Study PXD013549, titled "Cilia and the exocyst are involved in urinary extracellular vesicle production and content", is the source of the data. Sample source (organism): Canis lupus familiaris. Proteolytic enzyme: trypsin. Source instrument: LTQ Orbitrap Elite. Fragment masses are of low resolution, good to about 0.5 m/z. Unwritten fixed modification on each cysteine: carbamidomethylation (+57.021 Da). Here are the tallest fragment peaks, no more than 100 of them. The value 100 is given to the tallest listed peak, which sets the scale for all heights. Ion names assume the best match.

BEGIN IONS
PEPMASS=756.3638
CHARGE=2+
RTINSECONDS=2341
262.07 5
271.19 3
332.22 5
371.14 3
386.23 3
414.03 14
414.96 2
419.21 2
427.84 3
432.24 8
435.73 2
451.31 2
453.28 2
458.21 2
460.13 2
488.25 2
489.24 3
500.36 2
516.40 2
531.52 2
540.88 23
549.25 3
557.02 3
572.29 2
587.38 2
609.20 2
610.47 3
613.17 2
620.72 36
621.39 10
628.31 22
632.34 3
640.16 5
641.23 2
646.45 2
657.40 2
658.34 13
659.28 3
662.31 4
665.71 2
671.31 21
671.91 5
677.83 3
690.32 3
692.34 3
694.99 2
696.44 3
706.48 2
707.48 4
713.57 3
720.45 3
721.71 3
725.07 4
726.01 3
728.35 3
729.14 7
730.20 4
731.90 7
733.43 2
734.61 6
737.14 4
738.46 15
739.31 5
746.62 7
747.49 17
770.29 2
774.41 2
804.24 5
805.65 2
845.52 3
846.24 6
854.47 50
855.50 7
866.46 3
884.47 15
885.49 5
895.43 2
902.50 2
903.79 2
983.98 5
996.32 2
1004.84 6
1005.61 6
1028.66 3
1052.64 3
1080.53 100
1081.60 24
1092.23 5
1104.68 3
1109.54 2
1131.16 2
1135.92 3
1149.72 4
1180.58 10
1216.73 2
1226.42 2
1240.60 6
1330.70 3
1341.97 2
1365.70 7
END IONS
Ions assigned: y3 (332.22); y7 (628.31); y9 (854.47); y11 (1080.53); y11++ (540.88); y12 (1240.60); y12++ (620.72); y13++ (671.31); b4 (432.24); b6 (658.34); b8 (884.47); b10 (1052.64); b11 (1109.54); b12 (1180.58); b14 (1365.70); y4-NH3 (386.23); b8-H2O (866.46); precursor-H2O++ (747.49); b6 iso1 (659.28); y9 iso1 (855.50); b8 iso1 (885.49); y11 iso1 (1081.60)
Top hit: AVTCPEPEPAGAGQK, very strong, 99%
Mods: only the fixed ones
Calculated monoisotopic mass: 1510.7086 Da
Mass error: +2.9 ppm
Intensity explained: 59%
Backbone bonds with an ion: 9 of 14
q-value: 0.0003
Measured neutral mass: 1510.713 Da